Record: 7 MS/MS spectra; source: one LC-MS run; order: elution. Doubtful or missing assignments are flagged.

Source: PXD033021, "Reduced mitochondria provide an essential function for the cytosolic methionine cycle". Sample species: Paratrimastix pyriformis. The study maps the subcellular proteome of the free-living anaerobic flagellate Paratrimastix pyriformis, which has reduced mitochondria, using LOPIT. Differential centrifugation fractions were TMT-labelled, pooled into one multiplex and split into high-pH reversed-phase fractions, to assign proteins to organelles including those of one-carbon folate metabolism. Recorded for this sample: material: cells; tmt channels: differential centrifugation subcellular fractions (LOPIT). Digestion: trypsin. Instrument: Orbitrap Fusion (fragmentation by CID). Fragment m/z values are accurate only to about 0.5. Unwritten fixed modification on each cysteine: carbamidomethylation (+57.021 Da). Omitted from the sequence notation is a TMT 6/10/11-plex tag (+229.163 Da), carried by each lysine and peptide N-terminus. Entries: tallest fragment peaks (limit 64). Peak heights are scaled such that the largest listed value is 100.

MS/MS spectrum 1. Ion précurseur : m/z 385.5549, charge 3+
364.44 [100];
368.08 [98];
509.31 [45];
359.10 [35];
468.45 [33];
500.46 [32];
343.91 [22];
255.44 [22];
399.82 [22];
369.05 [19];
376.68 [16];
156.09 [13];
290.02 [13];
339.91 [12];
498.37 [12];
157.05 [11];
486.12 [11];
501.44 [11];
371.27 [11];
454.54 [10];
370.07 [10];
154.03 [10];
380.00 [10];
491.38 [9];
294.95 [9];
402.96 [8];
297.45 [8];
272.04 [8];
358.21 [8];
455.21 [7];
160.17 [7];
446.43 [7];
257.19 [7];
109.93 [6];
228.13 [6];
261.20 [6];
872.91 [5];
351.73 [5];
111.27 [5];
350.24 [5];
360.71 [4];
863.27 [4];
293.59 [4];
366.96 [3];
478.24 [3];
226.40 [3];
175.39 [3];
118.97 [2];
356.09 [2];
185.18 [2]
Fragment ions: no ion series assigned
Best hit: no confident match

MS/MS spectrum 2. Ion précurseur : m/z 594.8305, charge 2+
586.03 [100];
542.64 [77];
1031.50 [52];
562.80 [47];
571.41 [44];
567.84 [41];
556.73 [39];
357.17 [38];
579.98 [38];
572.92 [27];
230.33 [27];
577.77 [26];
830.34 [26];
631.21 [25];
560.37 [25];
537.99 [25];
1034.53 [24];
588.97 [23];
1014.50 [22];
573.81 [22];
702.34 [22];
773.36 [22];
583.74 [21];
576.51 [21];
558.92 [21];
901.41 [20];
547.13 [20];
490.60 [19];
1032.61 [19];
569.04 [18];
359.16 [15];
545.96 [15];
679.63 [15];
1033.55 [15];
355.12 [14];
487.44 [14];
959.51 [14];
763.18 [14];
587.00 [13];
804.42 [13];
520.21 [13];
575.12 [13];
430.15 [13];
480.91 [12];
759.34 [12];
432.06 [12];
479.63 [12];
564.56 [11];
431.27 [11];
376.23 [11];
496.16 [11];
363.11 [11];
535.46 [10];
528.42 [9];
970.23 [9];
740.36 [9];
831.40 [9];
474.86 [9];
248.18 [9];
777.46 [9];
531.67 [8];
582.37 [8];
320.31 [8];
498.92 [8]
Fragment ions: precursor-H2O++ at 586.03, b6 at 830.34, b4 at 631.21, b3 at 560.37, b8 at 1014.50, b5 at 702.34, b7 at 901.41, y3 at 359.16, b2 at 432.06, y7-NH3 at 740.36, b6 isotope at 831.40
Best hit: DSQAAQALR (confidence 0.80)

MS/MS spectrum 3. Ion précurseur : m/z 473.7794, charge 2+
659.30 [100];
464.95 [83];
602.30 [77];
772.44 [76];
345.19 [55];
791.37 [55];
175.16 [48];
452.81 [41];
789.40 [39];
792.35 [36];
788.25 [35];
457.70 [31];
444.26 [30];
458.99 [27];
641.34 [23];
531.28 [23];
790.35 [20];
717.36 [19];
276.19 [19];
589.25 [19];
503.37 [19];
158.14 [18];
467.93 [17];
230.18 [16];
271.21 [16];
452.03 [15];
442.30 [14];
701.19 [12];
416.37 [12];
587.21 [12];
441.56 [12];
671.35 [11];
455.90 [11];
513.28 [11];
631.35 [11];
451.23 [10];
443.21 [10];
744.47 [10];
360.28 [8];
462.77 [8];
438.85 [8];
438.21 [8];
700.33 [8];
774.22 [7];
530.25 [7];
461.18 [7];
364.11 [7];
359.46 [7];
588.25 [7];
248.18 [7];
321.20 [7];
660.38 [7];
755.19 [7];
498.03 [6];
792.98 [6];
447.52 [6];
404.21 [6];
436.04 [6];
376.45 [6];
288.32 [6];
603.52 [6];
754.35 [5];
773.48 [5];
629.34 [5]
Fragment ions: b5 at 659.30, precursor-H2O++ at 464.95, y6 at 602.30, b6 at 772.44, b1 at 345.19, y1 at 175.16, b5-H2O at 641.34, y5 at 531.28, y2-NH3 at 271.21, y5-H2O at 513.28, a5 at 631.35, a6 at 744.47, b4 at 588.25, b5 isotope at 660.38, y2 at 288.32, b6-H2O at 754.35, b6 isotope at 773.48
Best hit: DATAALR (confidence 0.60)

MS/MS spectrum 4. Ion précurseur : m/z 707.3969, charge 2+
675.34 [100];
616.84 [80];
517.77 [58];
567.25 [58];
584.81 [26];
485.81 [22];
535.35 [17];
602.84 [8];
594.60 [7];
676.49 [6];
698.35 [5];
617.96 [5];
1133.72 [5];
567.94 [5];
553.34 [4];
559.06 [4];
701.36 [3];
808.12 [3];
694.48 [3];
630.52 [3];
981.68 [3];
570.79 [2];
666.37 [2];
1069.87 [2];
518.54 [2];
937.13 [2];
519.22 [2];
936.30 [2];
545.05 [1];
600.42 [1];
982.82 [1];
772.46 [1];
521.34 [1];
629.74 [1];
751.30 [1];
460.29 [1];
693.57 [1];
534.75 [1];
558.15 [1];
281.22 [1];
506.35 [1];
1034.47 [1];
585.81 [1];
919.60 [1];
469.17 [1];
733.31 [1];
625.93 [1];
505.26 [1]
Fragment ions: no ion series assigned
Best hit: no reliable match

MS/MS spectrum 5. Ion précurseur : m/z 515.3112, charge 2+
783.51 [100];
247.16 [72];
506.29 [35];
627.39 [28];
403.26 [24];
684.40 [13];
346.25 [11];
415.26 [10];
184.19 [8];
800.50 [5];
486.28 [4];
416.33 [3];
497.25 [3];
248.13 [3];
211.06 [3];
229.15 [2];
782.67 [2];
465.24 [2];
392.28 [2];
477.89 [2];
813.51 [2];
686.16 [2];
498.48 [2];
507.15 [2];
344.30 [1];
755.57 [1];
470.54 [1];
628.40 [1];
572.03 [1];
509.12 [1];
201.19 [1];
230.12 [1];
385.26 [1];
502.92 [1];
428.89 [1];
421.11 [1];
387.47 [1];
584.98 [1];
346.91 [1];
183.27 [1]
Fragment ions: no ion series assigned
Best hit: no confident match

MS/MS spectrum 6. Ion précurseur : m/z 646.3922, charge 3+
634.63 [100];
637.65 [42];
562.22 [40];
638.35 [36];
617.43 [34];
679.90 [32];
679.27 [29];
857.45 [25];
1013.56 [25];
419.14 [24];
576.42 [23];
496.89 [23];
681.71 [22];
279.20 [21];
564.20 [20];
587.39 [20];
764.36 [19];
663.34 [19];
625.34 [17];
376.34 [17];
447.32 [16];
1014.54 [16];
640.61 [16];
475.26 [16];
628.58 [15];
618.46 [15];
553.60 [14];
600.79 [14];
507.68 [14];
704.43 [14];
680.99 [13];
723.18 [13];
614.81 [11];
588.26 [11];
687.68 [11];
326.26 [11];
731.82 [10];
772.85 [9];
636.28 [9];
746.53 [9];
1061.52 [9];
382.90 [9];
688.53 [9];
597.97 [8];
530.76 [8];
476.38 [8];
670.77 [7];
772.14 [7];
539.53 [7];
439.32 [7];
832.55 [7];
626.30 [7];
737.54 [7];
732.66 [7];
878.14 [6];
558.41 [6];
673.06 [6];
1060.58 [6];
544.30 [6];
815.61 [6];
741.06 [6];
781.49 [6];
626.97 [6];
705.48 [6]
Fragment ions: no ion series assigned
Best hit: unknown

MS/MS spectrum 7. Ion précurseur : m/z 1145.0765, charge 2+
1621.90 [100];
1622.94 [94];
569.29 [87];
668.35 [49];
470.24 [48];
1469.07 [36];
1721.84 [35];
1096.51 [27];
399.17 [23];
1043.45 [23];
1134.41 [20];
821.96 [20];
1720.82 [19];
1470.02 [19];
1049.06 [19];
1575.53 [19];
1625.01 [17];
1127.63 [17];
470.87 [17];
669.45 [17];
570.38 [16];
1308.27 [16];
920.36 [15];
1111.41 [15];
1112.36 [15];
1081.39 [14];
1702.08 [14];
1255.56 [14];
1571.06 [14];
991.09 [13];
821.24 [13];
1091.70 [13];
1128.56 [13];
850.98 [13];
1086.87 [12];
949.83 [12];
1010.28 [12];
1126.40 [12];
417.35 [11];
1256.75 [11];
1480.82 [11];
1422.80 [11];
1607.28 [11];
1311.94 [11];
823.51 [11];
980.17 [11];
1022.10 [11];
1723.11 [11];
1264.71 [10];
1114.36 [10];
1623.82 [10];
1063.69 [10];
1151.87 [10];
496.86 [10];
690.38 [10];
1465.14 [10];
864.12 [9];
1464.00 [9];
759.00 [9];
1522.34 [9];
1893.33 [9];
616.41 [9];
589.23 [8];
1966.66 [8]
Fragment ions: no ion series assigned
Best hit: no confident match